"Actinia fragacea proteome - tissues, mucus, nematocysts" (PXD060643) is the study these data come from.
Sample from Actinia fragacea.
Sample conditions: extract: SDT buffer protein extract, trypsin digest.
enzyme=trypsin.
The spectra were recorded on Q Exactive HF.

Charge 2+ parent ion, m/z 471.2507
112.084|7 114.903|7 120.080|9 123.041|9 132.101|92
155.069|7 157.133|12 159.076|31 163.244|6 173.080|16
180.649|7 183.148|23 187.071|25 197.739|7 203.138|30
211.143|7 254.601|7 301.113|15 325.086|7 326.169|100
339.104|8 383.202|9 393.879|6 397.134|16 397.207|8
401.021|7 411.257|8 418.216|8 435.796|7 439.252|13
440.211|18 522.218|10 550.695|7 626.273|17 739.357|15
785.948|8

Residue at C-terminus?
Leucine or isoleucine, symbol L/I.

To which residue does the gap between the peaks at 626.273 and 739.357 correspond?
Difference 113.084, in line with leucine or isoleucine (L/I) (residue mass 113.084).

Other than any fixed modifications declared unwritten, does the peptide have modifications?
None to report.

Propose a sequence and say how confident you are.
DANPIDIAL, firm

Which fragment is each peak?
- y1+, 132.101
- y2+, 203.138
- b2+, 187.071
- b3+, 301.113
- b6+, 626.273
- b7+, 739.357
- a2+, 159.076
- int(PID), 326.169
- int(PIDI), 439.252
- int(NPID), 440.211

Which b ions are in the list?
b2, b3, b6 and b7.

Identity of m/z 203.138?
That peak, m/z 203.138, is y2+: the last 2 residues (AL), charge 1+.